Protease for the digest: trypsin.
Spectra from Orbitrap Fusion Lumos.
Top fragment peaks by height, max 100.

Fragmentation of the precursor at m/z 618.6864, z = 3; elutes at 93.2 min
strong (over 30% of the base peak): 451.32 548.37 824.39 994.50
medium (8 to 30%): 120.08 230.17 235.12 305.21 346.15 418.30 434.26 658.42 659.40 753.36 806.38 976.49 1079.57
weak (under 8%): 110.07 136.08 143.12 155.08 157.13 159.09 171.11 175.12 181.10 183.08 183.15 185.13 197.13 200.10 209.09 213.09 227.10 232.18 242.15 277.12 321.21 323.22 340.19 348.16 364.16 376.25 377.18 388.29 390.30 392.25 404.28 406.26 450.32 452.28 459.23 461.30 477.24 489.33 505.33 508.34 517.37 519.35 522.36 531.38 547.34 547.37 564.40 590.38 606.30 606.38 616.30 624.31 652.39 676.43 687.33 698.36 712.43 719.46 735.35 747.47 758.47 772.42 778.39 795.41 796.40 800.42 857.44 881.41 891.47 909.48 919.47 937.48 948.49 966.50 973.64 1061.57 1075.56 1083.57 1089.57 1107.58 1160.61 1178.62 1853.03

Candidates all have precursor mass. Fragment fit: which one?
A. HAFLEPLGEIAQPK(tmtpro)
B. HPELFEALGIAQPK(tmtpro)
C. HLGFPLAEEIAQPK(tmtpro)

HPELFEALGIAQPK(tmtpro), labeled B.

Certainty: 99%
Fragment assignments: y1 +K(tmtpro) at 451.32, y2 +P at 548.37, y3 +Q at 676.43, y4 +A at 747.47, b2 +HP at 235.12, b3 +E at 364.16, b4 +L at 477.24, b5 +F at 624.31, b6 +E at 753.36, b6++ at 377.18, b7 +A at 824.39, b8 +L at 937.48, b9 +G at 994.50, b10 +I at 1107.58, b11 +A at 1178.62, y3-H2O at 658.42, y3-NH3 at 659.40, b3-H2O at 346.15, b4-H2O at 459.23, b5-H2O at 606.30, b6-H2O at 735.35, b7-H2O at 806.38, b8-H2O at 919.47, b9-H2O at 976.49, b10-H2O at 1089.57, b11-H2O at 1160.61, a7 at 796.40, a8 at 909.48, a9 at 966.50, internal LG-CO at 143.12, internal AL-CO at 157.13, internal LG at 171.11, internal AL at 185.13, internal AQ at 200.10, internal PE-H2O at 209.09, internal PE at 227.10, internal ALG at 242.15, internal FE at 277.12, internal PEL at 340.19, internal FEA at 348.16, internal PELFE at 616.30, internal PELFEA at 687.33, imm. H at 110.07, imm. F at 120.08, cleaved tag at 305.21